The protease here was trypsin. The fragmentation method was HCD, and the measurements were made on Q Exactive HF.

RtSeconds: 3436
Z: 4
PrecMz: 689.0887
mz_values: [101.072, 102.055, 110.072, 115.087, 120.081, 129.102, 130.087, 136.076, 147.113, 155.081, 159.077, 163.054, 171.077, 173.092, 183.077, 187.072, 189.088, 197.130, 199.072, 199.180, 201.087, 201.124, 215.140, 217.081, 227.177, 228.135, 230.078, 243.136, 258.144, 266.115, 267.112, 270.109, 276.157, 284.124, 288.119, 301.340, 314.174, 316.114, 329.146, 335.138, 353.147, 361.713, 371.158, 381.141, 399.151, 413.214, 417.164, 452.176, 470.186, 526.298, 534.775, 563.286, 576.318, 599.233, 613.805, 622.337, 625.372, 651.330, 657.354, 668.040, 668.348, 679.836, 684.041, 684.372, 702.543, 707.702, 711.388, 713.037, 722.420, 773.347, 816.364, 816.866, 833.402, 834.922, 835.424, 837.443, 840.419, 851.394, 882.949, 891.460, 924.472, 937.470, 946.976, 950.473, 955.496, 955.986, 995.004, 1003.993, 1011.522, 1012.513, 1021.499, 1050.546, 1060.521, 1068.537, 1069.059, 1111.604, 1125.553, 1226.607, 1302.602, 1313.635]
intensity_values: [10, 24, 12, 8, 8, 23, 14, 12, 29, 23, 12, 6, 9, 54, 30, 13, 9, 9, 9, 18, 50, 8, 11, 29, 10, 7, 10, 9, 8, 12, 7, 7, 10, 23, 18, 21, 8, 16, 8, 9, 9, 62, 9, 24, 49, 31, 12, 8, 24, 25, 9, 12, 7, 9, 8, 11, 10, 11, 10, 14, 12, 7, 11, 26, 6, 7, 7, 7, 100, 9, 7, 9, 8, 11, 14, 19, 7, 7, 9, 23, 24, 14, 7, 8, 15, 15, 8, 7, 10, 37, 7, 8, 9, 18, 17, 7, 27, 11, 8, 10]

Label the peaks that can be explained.
| m/z | ion |
|---|---|
| 101.072 | Q immonium |
| 102.055 | a1 |
| 110.072 | H immonium |
| 129.102 | y1-H2O |
| 130.087 | y1-NH3 |
| 147.113 | y1 |
| 159.077 | int TG |
| 171.077 | int ST-H2O |
| 173.092 | a2 |
| 183.077 | b2-H2O |
| 187.072 | int DA |
| 189.088 | int ST |
| 197.130 | int PV |
| 199.072 | int TD-H2O |
| 201.087 | b2 |
| 215.140 | int EL-CO |
| 217.081 | int TD |
| 228.135 | int LN |
| 243.136 | int EL |
| 258.144 | y2-H2O |
| 267.112 | int HE |
| 270.109 | int ATD-H2O |
| 276.157 | y2 |
| 284.124 | b3-H2O |
| 288.119 | int ATD |
| 314.174 | int AEL |
| 316.114 | int DAE |
| 361.713 | y6 2+ |
| 399.151 | b4-H2O |
| 413.214 | y3 |
| 417.164 | b4 |
| 470.186 | b5-H2O |
| 526.298 | y4 |
| 534.775 | y10 2+ |
| 563.286 | y11 2+ |
| 576.318 | int PVLHE |
| 599.233 | b6-H2O |
| 613.805 | y12 2+ |
| 625.372 | y5 |
| 713.037 | y20 3+ |
| 722.420 | y6 |
| 834.922 | y16 2+ |
| 835.424 | y16 2+ 13C |
| 837.443 | y7 |
| 882.949 | y17-NH3 2+ |
| 891.460 | y17 2+ |
| 924.472 | y8 |
| 946.976 | y18-NH3 2+ |
| 955.496 | y18 2+ |
| 1003.993 | y19-NH3 2+ |
| 1011.522 | y9 |
| 1012.513 | y19 2+ |
| 1068.537 | y10 |
| 1069.059 | y20 2+ |
| 1125.553 | y11 |
| 1226.607 | y12 |
| 1313.635 | y13 |

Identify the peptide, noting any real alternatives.
EATDAELNQLRAQSTGGSSDPVLHEK
Posterior probability: 0.99

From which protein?
Golgin subfamily A member 3 (Golga3, P55937), residues 1014 to 1039.

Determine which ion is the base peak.
m/z 722.420: y6, the last 6 residues (PVLHEK), charge 1+.

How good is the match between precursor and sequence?
Computed m/z 689.0889, giving -0.2 ppm error.